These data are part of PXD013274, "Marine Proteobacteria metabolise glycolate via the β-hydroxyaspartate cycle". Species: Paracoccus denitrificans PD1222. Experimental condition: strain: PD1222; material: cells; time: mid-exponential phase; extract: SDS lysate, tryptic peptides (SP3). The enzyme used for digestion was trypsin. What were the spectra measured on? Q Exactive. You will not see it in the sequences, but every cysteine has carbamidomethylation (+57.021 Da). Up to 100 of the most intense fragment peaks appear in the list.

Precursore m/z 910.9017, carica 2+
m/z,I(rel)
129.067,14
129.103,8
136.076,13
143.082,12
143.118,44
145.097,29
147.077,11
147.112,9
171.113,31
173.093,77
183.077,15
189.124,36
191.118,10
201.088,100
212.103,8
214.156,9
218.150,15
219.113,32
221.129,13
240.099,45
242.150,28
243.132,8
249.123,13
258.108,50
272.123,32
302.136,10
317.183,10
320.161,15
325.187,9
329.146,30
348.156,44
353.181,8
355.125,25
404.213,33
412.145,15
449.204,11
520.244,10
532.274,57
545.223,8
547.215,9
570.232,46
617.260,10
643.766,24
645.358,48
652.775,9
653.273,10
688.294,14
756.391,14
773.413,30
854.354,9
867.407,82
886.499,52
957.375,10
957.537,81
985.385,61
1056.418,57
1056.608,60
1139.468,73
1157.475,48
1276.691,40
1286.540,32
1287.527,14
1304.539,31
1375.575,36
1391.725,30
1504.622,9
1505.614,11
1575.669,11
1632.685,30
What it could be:
1. AALECHDGMATFAEAGIG (prob. 0.99)
Precursor mass error: +1.1 ppm
Backbone bonds with an ion: 10 of 17
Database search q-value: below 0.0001
Protein's organism: Paracoccus denitrificans
Measured neutral mass: 1819.789 Da
Order taken from the database: L3-G8, I17-G18
Matched peaks: y2 = 189.124; y4 = 317.183; b2 = 143.082; b8 = 854.354; b9 = 985.385; b10 = 1056.418; b11 = 1157.475; b12 = 1304.539; b12^2+ = 652.775; b13 = 1375.575; b13^2+ = 688.294; b14 = 1504.622; b15 = 1575.669; b16 = 1632.685; y2-H2O = 171.113; b11-H2O = 1139.468; b11-H2O^2+ = 570.232; b12-H2O = 1286.540; b12-H2O^2+ = 643.766; internal EAG-H2O = 240.099; internal AGI = 242.150; internal EAG = 258.108; internal AEA = 272.123; internal ATF = 320.161; internal AEAG = 329.146; internal FAE = 348.156; internal TFAE = 449.204; b12^2+ iso1 = 653.273; b14 iso1 = 1505.614
Apparently also in the isolation window: TAEQDGYVALQLGAGEAK [z=2] - y1 = 147.112; b2 = 173.093; y2 = 218.150; b3 = 302.136; y4 = 404.213; y6 = 532.274; b5 = 545.223; y7 = 645.358; y8 = 773.413; y9 = 886.499; y10 = 957.537; y11 = 1056.608; y13 = 1276.691; y14 = 1391.725